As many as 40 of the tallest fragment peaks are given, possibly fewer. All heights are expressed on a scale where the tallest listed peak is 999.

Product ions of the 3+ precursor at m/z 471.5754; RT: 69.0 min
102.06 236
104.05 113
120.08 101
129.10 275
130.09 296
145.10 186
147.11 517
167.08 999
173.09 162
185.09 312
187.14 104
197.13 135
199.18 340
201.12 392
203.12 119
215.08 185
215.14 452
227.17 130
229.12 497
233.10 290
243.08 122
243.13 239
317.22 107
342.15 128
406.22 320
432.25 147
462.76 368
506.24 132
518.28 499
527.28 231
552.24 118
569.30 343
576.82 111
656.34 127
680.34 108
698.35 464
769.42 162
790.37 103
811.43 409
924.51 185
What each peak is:
ion	m/z
y1 +K	147.11
y3 +AV	317.22
y4 +D	432.25
y5 +H	569.30
y6 +E	698.35
y7 +L	811.43
y7²⁺	406.22
y8 +L	924.51
y8²⁺	462.76
y9²⁺ +E	527.28
y10²⁺ +V	576.82
y1-H2O	129.10
y1-NH3	130.09
y6-H2O	680.34
y9-H2O²⁺	518.28
b2-H2O	243.08
b3-H2O	342.15
a1	102.06
a2	233.10
internal-LL-CO	199.18
internal-VE-CO	201.12
internal-EL-CO	215.14
internal-LL	227.17
internal-VE	229.12
internal-EL	243.13
imm(M)	104.05
Possible peptides:
- EMVELLEHDAVK (firm, 99%)
PTMs: none | Calculated mass: 1411.7017 Da | Bond coverage: 9 of 11 | Neutral mass: 1411.704 Da | Residues whose order the peaks leave open: E1-M2, A10-V11

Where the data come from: Sample species: Marchantia polymorpha. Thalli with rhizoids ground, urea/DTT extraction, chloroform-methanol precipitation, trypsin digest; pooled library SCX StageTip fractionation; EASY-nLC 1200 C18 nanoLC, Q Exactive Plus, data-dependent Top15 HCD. Digested with trypsin. Tandem mass spectra were obtained on Q Exactive Plus by means of HCD fragmentation.